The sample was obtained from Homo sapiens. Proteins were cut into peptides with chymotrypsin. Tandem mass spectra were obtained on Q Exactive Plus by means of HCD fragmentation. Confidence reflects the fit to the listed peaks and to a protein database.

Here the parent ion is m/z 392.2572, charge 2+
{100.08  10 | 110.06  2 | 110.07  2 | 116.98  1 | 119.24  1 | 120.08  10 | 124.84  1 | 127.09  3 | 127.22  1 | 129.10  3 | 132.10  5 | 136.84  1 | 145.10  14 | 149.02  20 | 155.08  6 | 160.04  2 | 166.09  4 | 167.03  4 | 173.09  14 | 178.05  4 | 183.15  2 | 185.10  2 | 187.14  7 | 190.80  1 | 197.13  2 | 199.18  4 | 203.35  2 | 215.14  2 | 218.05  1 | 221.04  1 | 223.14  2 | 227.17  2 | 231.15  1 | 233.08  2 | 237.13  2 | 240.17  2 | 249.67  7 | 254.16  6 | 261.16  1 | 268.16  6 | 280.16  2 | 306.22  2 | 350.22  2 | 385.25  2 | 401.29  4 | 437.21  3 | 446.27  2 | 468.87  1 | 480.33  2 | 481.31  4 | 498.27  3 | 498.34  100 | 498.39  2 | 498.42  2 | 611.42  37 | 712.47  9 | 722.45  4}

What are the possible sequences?
ATLPRLL 0.99

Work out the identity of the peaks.
132.10 y1, 401.29 y3, 498.34 y4, 249.67 y4^2+, 611.42 y5, 306.22 y5^2+, 712.47 y6, 173.09 b2, 227.17 y2-H2O, 480.33 y4-H2O, 481.31 y4-NH3, 155.08 b2-H2O, 268.16 b3-H2O, 261.16 b5-H2O^2+, 145.10 a2, 187.14 internal TL-CO, 197.13 internal TL-H2O, 215.14 internal TL, 254.16 internal PR

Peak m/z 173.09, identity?
m/z 173.09 is assigned as b2, that is, the first 2 residues (AT), charge 1+.